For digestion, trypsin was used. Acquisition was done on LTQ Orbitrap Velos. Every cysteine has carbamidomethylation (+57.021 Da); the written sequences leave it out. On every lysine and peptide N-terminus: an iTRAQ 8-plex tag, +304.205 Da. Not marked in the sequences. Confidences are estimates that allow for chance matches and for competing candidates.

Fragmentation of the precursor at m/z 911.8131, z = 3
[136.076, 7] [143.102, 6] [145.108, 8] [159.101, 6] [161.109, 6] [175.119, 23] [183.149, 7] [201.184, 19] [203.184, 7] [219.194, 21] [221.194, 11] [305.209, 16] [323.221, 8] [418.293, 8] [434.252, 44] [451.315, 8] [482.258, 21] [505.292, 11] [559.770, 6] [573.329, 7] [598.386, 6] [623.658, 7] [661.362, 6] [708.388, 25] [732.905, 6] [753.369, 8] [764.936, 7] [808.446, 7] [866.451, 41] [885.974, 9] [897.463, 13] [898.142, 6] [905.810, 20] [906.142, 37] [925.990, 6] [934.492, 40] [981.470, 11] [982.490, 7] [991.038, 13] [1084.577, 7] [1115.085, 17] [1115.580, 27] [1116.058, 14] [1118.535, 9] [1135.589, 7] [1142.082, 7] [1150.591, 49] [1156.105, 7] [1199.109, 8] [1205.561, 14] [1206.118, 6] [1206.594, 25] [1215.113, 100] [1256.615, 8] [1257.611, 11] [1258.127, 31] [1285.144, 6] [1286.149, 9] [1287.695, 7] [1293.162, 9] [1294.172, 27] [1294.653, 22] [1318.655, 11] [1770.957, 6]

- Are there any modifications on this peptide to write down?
  No modification to report.

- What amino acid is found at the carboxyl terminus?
  R, arginine.

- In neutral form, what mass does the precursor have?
  Neutral mass = 3 × (m/z − 1.00728) = 2732.417 Da.

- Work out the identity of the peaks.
  175.119	y1 +R
753.369	y5
866.451	y6 +L
981.470	y7 +D
1118.535	y8 +H
559.770	y8 2+
1205.561	y9 +S
1318.655	y10 +I
885.974	y14 2+
1115.085	y19 2+
1150.591	y20 2+ +A
434.252	b1 +E
505.292	b2 +A
482.258	b7 2+
708.388	b11 2+
764.936	b12 2+ +I
808.446	b13 2+ +S
934.492	b15 2+ +HD
991.038	b16 2+ +L
1142.082	y20-NH3 2+
925.990	b15-NH3 2+
905.810	p-H2O 3+
906.142	p-NH3 3+
136.076	Y immonium
1115.580	y19 2+ isotope

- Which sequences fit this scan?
  1. EAGSSARPILEISHDLWTQYR (confidence 0.99)

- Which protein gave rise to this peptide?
  Uncharacterized protein (PTTT1_LOCUS12891, A0A8J9S1Z5), residues 477 to 497.